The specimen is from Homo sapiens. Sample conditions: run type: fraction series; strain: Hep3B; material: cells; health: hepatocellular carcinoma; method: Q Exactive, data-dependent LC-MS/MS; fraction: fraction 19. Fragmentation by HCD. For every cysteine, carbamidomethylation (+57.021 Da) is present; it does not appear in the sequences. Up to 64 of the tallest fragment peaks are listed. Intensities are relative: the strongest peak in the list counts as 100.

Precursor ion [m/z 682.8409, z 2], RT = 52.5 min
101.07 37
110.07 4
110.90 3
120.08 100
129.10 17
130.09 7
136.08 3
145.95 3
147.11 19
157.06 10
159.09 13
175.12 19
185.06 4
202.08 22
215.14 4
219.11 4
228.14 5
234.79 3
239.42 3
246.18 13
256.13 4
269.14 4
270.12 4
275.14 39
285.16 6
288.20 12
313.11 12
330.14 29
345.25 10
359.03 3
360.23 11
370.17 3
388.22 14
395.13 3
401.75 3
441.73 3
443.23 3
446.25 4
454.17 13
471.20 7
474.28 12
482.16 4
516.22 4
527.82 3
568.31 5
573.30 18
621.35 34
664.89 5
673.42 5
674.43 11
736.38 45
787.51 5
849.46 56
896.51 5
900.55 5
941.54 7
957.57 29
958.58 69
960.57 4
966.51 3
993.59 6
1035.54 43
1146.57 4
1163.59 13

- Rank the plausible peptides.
  SNQWLDFWLR
Chance of being right: 0.99
Also possible: none close

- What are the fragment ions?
  120.08  imm F
849.46  y6
736.38  y5
1035.54  y7
101.07  imm Q
621.35  y4
330.14  b3
202.08  b2
175.12  y1
573.30  y8-H2O^2
159.09  imm W
313.11  b3-NH3
288.20  y2
474.28  y3
516.22  b4
185.06  b2-NH3
1146.57  y8-NH3

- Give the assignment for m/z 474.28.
  m/z: 474.28 | Ion: y3 | Description: the last 3 residues (WLR), charge 1+

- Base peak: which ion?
  The peak at m/z 120.08 is imm F: the immonium ion of phenylalanine.

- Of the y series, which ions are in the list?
  y1, y2, y3, y4, y5, y6 and y7.

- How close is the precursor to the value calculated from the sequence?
  A theoretical m/z of 682.8409 puts the error at -0.1 ppm.